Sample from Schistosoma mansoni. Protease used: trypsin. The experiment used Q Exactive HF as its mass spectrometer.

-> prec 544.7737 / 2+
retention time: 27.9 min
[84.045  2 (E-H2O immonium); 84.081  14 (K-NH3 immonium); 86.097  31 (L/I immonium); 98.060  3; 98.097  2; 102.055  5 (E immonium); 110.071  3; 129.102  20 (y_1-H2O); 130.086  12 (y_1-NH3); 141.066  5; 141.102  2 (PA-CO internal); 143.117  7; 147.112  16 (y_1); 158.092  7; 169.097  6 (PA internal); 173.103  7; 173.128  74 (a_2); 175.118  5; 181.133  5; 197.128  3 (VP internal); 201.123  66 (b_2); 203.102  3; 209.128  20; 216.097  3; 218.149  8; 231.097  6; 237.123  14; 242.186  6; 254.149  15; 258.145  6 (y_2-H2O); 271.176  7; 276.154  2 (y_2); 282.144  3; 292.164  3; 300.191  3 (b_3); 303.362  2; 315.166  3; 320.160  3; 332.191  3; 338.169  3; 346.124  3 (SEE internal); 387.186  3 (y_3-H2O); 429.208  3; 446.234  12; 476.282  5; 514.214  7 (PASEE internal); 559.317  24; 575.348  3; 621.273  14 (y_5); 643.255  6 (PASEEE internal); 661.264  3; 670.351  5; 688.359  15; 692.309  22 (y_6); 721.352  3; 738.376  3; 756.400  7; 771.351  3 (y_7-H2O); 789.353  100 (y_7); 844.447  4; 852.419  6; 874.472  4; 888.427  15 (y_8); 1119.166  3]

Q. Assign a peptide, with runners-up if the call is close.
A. SIVPASEEEK
Reliability: 0.99

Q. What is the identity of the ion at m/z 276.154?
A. m/z 276.154 is labelled y_2, which refers to the last 2 residues (EK), charge 1+.

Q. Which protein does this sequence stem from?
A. F-actin-capping protein subunit beta (A0A5K4F8V1), residues 283 to 292.

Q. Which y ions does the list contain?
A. y1, y2, y5, y6, y7 and y8.